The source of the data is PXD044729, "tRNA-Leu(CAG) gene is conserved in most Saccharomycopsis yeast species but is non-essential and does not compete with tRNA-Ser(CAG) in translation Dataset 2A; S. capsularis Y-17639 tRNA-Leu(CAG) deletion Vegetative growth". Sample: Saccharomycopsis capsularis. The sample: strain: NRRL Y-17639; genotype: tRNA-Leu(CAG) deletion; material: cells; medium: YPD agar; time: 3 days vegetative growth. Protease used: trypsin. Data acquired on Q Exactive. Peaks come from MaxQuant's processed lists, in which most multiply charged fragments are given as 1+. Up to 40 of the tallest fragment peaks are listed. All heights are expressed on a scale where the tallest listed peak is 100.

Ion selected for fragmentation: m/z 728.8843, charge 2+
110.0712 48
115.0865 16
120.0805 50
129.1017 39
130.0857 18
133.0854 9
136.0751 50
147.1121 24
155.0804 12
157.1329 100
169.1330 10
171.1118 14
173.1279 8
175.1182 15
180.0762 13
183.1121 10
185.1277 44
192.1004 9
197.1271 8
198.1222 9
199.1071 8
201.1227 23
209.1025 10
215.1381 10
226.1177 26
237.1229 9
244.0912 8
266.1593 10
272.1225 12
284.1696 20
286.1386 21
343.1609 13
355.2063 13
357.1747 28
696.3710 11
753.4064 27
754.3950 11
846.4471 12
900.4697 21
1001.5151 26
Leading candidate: AIGDVTFGPMLAHK, 99%
Calculated monoisotopic mass: 1455.7544 Da; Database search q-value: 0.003; From protein: Dihydrolipoyl dehydrogenase (DASC09_015950, A0AAV5QH61); Residues: 338-351
Fragment assignments: 110.07: imm. H, 120.08: imm. F, 129.10: y1-H2O, 130.09: y1-NH3, 147.11: y1, 155.08: internal GP, 157.13: a2, 171.11: internal IG, 173.13: internal VT-CO, 183.11: internal VT-H2O, 185.13: b2, 201.12: internal VT, 209.10: internal AH, 266.16: y2-H2O, 272.12: internal GDV, 284.17: y2, 286.14: internal IGD, 355.21: y3, 357.17: b4, 753.41: y7, 900.47: y8, 1001.52: y9